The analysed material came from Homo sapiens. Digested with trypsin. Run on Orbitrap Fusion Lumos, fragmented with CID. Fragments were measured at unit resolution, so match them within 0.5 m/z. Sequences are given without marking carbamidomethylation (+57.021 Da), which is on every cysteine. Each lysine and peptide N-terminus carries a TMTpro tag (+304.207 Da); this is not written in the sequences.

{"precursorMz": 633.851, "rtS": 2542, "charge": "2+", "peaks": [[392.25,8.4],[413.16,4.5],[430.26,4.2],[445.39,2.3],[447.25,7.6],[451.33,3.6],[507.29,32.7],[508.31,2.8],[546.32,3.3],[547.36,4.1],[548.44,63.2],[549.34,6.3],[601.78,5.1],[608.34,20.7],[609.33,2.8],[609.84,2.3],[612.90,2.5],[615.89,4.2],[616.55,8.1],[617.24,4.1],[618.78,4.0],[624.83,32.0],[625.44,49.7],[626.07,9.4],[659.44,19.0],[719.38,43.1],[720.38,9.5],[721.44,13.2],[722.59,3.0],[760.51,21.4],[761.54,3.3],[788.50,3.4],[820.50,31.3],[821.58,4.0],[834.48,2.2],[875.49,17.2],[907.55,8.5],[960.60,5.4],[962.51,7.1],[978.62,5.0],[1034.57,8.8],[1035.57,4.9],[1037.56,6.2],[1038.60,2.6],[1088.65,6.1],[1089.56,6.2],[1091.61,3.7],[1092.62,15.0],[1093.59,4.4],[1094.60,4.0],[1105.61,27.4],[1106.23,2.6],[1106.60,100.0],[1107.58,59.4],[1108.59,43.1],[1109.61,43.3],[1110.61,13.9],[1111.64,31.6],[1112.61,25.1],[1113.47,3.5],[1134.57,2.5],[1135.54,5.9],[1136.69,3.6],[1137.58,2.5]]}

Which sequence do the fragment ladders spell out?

Precursor: m/z 633.851; charge: 2+; neutral mass: 1265.687 Da.

y ions in order from the C-terminus, measured from water plus a proton (19.018):
y? 447.25: +428.23 = an unassigned stretch
y? 546.32: +99.07 = V
y? 659.44: +113.12 = L/I
y? 788.50: +129.06 = E
y? 875.49: +86.99 = S
From the end of the y ladder to the whole peptide (MH+): 391.20 = S with the terminal +304.21

b series, read from the N-terminus, beginning at a proton (1.007):
b1 392.25: +391.24 = S with the terminal +304.21
b3 608.34: +216.09 = a gap consistent with D + T, or E + S
b4 721.44: +113.10 = L/I
b5 820.50: +99.06 = V
b6 907.55: +87.05 = S
b7 978.62: +71.07 = A
b8 1092.62: +114.00 = N
From the last b ion up to MH+ less water: 156.06 = R

The peptide matched here is SSELVSANR; its mass is calculated as 1265.690 Da. Note that the steps do not separate L from I.

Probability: 0.99
Matched peaks:
m/z 392.25: b1
m/z 430.26: y4-NH3
m/z 447.25: y4
m/z 451.33: a2
m/z 546.32: y5
m/z 608.34: b3
m/z 609.33: b3 isotope
m/z 624.83: p-H2O^2+
m/z 659.44: y6
m/z 721.44: b4
m/z 722.59: b4 isotope
m/z 788.50: y7
m/z 820.50: b5
m/z 821.58: b5 isotope
m/z 875.49: y8
m/z 907.55: b6
m/z 960.60: b7-H2O
m/z 978.62: b7
m/z 1092.62: b8
m/z 1093.59: b8 isotope